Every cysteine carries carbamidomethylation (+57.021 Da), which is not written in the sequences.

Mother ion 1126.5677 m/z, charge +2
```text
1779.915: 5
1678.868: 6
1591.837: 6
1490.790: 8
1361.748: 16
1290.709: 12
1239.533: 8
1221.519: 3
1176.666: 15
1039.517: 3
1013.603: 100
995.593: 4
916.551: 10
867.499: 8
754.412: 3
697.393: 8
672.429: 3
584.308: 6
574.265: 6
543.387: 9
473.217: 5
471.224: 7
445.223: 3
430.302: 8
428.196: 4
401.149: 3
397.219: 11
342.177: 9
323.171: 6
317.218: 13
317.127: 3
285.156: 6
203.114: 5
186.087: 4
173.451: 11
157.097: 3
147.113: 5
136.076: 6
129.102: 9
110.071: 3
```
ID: GVQGMTSTEANYPPFELLGLK 99%
Modified residues: none; Formula: C101H158N24O32S; Error: +0.6 ppm; Explained intensity: 85%; Cleavages seen: 17 of 20; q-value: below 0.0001; From protein: Iron chelate uptake transporter (FeCT) family, periplasmic substrate binding protein (SMUL_0095, A0AA86DWY5); Residues: 200-220; Organism: Sulfurospirillum multivorans
Assignments:
```text
1779.915: 5 [y16+]
1678.868: 6 [y15+]
1591.837: 6 [y14+]
1490.790: 8 [y13+]
1361.748: 16 [y12+]
1290.709: 12 [y11+]
1239.533: 8 [b12+]
1221.519: 3 [b12-H2O+]
1176.666: 15 [y10+]
1039.517: 3 [y19-H2O++]
1013.603: 100 [y9+]
995.593: 4 [y9-H2O+]
916.551: 10 [y8+]
867.499: 8 [?]
754.412: 3 [?]
697.393: 8 [PPFELL internal]
672.429: 3 [y6+]
584.308: 6 [PPFEL internal]
574.265: 6 [b6+]
543.387: 9 [y5+]
473.217: 5 [b5+]
471.224: 7 [PPFE internal]
445.223: 3 [a5+]
430.302: 8 [y4+]
428.196: 4 [?]
401.149: 3 [?]
397.219: 11 [?]
342.177: 9 [b4+]
323.171: 6 [?]
317.218: 13 [y3+]
317.127: 3 [QGM internal]
285.156: 6 [b3+]
203.114: 5 [?]
186.087: 4 [QG internal]
173.451: 11 [?]
157.097: 3 [b2+]
147.113: 5 [y1+]
136.076: 6 [imm Y]
129.102: 9 [a2+]
110.071: 3 [?]
```

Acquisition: The study's record names Sulfurospirillum multivorans and Sulfurospirillum cavolei NBRC 109482. The sample: material: cells; extract: crude extract, short SDS gel cleanup. The sample was digested using trypsin. The fragmentation method was HCD, and the measurements were made on Orbitrap Fusion.